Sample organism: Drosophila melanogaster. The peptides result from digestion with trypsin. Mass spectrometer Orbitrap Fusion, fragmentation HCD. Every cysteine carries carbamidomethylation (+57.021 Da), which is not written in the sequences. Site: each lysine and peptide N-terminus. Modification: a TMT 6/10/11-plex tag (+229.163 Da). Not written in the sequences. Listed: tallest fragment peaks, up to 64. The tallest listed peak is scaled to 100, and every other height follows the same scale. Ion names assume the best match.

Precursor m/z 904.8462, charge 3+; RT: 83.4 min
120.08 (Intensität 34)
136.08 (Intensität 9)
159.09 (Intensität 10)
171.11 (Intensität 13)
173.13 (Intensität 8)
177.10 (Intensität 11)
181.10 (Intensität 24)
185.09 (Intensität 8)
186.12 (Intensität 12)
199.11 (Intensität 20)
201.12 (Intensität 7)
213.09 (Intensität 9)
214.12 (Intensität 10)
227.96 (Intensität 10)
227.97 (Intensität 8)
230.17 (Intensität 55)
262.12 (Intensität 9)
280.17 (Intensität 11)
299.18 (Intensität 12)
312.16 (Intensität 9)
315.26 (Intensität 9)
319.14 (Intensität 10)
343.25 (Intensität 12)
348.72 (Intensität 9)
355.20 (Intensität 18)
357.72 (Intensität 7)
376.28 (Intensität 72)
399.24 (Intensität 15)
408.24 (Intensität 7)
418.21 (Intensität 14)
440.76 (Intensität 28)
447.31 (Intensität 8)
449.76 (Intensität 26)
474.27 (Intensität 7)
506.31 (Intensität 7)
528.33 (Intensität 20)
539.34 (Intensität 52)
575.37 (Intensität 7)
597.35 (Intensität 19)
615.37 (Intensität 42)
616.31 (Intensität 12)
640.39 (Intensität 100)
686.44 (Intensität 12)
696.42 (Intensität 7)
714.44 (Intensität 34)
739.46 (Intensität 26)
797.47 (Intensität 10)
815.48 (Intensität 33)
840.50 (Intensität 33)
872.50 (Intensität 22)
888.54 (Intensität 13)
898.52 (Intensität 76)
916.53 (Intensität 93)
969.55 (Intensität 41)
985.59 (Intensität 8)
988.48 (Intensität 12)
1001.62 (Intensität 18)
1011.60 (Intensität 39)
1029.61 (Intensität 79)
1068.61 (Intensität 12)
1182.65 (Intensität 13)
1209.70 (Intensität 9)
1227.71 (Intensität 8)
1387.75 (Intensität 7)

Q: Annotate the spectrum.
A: y(1) at 376.28 | y(2) at 539.34 | y(3) at 640.39 | y(4) at 739.46 | y(5) at 840.50 | y(6) at 969.55 | y(7) at 1068.61 | y(8) at 1182.65 | b(1) at 343.25 | b(3) at 528.33 | b(4) at 615.37 | b(5) at 714.44 | b(6) at 815.48 | b(7) at 916.53 | b(8) at 1029.61 | b(10) at 1227.71 | b(4)-H2O at 597.35 | b(5)-H2O at 696.42 | b(6)-H2O at 797.47 | b(7)-H2O at 898.52 | b(8)-H2O at 1011.60 | b(10)-H2O at 1209.70 | a(1) at 315.26 | a(5) at 686.44 | a(7) at 888.54 | a(8) at 1001.62 | int PT-CO at 171.11 | int VT-CO at 173.13 | int PT-H2O at 181.10 | int NV-CO at 186.12 | int PT at 199.11 | int VT at 201.12 | int NV at 214.12 | int FN at 262.12 | int GFN at 319.14 | int PTVG at 355.20 | int VGFN at 418.21 | int PTVGFN at 616.31 | Imm-F at 120.08 | Imm-Y at 136.08 | tag ion at 230.17

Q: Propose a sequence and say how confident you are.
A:
  LGQSVTTIPTVGFNVETVTYK (confidence 0.99)

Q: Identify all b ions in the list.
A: b1, b3, b4, b5, b6, b7, b8 and b10.

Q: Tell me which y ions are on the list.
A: y1, y2, y3, y4, y5, y6, y7 and y8.

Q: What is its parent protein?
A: ADP-ribosylation factor 6 (Arf6, P40946), residues 35 to 55.